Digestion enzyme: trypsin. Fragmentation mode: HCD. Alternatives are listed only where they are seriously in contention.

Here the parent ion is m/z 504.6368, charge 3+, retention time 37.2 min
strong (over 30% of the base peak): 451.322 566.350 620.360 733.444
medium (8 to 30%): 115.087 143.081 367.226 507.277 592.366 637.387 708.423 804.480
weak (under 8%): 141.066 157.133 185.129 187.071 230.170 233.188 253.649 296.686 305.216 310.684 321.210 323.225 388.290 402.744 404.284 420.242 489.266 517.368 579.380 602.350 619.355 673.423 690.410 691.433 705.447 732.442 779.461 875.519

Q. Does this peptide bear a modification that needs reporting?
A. Yes, it is modified: a TMTpro tag on the N-terminus and a TMTpro tag on K9.

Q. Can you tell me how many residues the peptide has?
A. Length: 9 residues.

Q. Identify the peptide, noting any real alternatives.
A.
1. [TMTpro]-DSILAAADK[TMTpro] | confident

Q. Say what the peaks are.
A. 115.087 is int. AA-CO; 143.081 is int. AA; 157.133 is int. LA-CO; 185.129 is int. LA; 187.071 is int. AD; 305.216 is cleaved tag; 310.684 is y3-NH3++; 420.242 is b1; 451.322 is y1; 489.266 is b2-H2O; 507.277 is b2; 566.350 is y2; 592.366 is a3; 602.350 is b3-H2O; 620.360 is b3; 637.387 is y3; 690.410 is y4-H2O; 705.447 is a4; 708.423 is y4; 733.444 is b4; 779.461 is y5; 804.480 is b5; 875.519 is b6

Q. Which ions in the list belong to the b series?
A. b1, b2, b3, b4, b5 and b6.

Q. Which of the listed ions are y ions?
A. y1, y2, y3, y4 and y5.

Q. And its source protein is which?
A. Kynurenine/alpha-aminoadipate aminotransferase, mitochondrial (Aadat, Q9WVM8), residues 331 to 339.

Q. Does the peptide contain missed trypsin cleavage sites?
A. The peptide contains none.